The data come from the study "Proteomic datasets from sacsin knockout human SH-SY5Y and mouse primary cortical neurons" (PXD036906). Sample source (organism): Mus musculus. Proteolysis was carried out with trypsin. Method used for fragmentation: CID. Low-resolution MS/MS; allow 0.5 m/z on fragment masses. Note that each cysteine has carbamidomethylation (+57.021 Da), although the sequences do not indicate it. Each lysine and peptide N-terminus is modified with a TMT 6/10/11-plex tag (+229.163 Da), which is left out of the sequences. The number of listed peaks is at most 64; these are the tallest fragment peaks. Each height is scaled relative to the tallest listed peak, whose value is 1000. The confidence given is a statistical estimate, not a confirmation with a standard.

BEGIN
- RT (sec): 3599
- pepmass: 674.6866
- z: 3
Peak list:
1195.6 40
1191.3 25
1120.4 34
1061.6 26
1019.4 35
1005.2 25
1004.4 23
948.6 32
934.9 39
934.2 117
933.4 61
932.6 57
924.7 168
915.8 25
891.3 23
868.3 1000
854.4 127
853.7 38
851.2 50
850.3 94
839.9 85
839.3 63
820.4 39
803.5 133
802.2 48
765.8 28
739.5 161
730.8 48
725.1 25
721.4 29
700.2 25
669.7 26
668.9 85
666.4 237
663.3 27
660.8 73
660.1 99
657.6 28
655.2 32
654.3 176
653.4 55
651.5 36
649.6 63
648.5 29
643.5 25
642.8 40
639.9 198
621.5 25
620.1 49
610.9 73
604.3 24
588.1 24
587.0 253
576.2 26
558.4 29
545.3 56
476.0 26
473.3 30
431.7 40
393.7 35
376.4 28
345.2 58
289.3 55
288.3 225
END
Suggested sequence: DFQTETIRQEQELR
Estimated confidence: 99%
Mods: only the fixed ones | Theoretical neutral mass: 2021.0381 Da | Precursor error: -0.1 ppm | Observed mass: 2021.038 Da
Fragment matches: y2 = 288.3 | b1 = 345.2 | y4 = 545.3 | y9(2+) = 587.0 | b8(2+) = 610.9 | y10(2+) = 651.5 | p-H2O(3+) = 668.9 | b4 = 721.4 | b10(2+) = 739.5 | b11(2+) = 803.5 | y13(2+) = 839.9 | b5 = 850.3 | b5 M+1 = 851.2 | b12(2+) = 868.3 | b13(2+) = 924.7